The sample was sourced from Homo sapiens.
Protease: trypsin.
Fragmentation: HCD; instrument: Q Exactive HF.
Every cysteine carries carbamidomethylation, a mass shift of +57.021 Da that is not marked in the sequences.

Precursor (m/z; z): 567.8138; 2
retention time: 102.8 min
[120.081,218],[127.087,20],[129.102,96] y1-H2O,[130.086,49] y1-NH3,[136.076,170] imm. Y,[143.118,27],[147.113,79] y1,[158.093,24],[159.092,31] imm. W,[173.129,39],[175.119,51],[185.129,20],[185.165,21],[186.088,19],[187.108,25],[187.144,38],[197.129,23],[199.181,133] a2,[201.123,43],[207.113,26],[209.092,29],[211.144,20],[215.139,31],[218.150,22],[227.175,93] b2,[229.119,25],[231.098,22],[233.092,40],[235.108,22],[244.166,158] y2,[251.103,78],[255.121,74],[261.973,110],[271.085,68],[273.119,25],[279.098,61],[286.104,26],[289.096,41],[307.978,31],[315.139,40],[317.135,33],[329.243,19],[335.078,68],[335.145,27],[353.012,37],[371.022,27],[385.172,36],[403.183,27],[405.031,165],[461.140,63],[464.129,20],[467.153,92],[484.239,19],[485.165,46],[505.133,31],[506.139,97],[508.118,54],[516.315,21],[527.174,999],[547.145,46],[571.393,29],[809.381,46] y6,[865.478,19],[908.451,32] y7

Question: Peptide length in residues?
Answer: It contains 9 residues.

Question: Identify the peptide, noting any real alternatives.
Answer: LLVWTYDPK
Estimated probability: 98%
Lower-ranked matches: -

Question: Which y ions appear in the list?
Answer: y1, y2, y6 and y7.